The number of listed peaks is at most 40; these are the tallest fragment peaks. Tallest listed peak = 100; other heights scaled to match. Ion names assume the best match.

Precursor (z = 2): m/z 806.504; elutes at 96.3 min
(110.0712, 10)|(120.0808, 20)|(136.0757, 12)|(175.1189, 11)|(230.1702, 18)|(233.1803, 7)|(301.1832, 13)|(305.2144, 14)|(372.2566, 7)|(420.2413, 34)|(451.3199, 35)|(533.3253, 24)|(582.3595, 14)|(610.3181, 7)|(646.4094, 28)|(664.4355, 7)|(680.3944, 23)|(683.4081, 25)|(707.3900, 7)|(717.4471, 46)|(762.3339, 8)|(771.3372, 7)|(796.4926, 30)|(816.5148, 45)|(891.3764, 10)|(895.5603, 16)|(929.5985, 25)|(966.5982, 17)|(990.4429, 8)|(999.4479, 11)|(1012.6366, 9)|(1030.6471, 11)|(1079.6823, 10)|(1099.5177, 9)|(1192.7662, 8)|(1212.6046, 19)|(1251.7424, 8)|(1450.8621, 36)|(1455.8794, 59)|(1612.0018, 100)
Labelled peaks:
305.2144 intact tag
420.2413 b1
451.3199 y1
533.3253 b2
582.3595 y2
646.4094 b3
683.4081 y3
717.4471 b4
796.4926 y4
816.5148 b5
895.5603 y5
929.5985 b6
966.5982 y6
1012.6366 b7-H2O
1030.6471 b7
1079.6823 y7
1192.7662 y8
1612.0018 prec
Peptide call: [+304.2071]-DILAVLTMK[+304.2071]
ID confidence: firm
PTMs: a TMTpro tag on the N-terminus and a TMTpro tag on K9; Elemental formula: C61[13C]14H132N12[15N]4O19S; Share of listed intensity explained: 61%; Bonds covered: 8 of 8; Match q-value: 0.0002; Protein's organism: Rattus norvegicus; Residues the ladder does not order: none

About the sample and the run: Sample origin: Rattus norvegicus. Conditions of this sample: material: hippocampus; time: young adult (8 weeks old at start); tmt mix: ethanol gavage and water gavage rats; fraction: 22. The digestion used trypsin. The data come from Q Exactive HF.